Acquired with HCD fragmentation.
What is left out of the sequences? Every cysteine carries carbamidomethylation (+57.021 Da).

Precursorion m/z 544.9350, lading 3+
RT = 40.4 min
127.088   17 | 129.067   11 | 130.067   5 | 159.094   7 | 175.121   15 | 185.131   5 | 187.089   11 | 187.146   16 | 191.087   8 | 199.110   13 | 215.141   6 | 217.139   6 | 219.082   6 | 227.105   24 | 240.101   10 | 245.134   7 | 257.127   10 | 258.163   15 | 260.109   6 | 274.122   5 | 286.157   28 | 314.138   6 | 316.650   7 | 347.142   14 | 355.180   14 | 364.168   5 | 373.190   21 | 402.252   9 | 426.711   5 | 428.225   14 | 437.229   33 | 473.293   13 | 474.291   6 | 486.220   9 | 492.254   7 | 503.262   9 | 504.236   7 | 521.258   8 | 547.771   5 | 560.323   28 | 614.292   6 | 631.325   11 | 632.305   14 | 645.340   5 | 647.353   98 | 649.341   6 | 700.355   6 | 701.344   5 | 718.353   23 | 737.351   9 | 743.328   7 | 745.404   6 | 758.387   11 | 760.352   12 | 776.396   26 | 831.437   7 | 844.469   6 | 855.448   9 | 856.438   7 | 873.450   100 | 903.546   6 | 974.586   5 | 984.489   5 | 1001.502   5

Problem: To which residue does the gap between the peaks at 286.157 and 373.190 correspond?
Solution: The gap is 87.033, which matches serine (S), residue mass 87.032.

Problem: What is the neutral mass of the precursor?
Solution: The m/z less the proton mass (1.00728), all multiplied by 3, is 1631.783 Da.

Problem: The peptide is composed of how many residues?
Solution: Peptide length = 14 residues.

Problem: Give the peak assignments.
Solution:
175.121 → y1 +R
402.252 → y3 +NI
560.323 → y5 +SA
647.353 → y6 +S
776.396 → y7 +E
873.450 → y8 +P
437.229 → y8^2+
1001.502 → y9 +Q
286.157 → b2 +VW
373.190 → b3 +S
504.236 → b4 +M
760.352 → b6 +QQ
758.387 → y7-H2O
428.225 → y8-H2O^2+
984.489 → y9-NH3
492.254 → y9-H2O^2+
355.180 → b3-H2O
486.220 → b4-H2O
743.328 → b6-NH3
258.163 → a2
191.087 → int SM-CO
199.110 → int PE-CO
219.082 → int SM
227.105 → int PE
257.127 → int QQ
260.109 → int MQ
274.122 → int WS
314.138 → int PES
347.142 → int SMQ
159.094 → imm. W

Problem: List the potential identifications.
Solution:
1. VWSMQQPESSANIR, 0.99